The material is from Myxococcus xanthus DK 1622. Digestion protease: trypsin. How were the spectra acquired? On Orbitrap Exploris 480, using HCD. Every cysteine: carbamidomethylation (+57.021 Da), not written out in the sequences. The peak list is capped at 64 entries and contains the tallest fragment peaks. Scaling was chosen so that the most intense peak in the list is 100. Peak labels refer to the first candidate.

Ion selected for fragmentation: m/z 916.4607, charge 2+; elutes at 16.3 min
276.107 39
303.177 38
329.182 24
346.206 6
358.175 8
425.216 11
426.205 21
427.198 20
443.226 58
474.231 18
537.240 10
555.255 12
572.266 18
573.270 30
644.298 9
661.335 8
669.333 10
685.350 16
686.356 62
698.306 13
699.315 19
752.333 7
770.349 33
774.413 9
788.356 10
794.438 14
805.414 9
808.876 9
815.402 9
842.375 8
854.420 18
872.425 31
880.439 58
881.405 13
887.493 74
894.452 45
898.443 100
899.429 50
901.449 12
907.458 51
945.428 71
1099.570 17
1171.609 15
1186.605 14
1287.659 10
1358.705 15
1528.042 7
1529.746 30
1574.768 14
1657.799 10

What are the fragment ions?
* 303.177 = y2
* 661.335 = y5
* 774.413 = y6
* 887.493 = y7
* 1099.570 = y9
* 1186.605 = y10
* 1287.659 = y11
* 1358.705 = y12
* 1574.768 = y14
* 474.231 = b4
* 945.428 = b9
* 1171.609 = b11
* 1529.746 = b14
* 1657.799 = b15
* 644.298 = y5-17
* 907.458 = parent-18(2+)

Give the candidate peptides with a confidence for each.
TRSEATSPDLLTQEQR - high, 99%

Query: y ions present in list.
y2, y5, y6, y7, y9, y10, y11, y12 and y14.